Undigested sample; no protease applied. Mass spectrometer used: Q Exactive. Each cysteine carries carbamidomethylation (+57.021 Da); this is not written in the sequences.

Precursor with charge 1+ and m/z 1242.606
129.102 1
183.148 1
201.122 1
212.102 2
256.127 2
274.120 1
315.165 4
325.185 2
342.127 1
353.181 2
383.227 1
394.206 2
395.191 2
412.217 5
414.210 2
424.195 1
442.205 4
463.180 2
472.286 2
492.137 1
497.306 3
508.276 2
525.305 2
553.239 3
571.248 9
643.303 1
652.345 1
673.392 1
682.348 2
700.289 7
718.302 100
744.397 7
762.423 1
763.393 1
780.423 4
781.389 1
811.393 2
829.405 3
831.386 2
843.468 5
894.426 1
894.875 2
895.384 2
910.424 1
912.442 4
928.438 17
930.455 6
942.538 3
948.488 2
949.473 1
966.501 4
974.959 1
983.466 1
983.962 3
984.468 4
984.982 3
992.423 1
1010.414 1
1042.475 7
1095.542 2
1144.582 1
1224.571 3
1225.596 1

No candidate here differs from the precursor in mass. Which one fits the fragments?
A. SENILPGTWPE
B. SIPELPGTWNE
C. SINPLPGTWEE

Selected: C, SINPLPGTWEE. Matched b and y fragment ions: 1 for A, 3 for B and 12 for C.

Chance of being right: 99%
Fragment ions: 201.122 b2, 212.102 int(NP), 256.127 int(PGT), 315.165 b3, 325.185 int(INP), 412.217 b4, 442.205 int(PGTW), 463.180 y3, 497.306 a5, 508.276 b5-NH3, 525.305 b5, 571.248 int(PGTWE), 652.345 int(PLPGTW), 700.289 y6-H2O, 718.302 y6, 763.393 b8-NH3, 780.423 b8, 831.386 y7, 910.424 y8-H2O, 928.438 y8, 948.488 b9-H2O, 949.473 b9-NH3, 966.501 b9, 1042.475 y9, 1095.542 b10
Probably mixed in: LCSEDASYINGETVVVGGGTPSRL [z=2] - 274.120 b2, 472.286 y4, 744.397 y8, 843.468 y9, 942.538 y10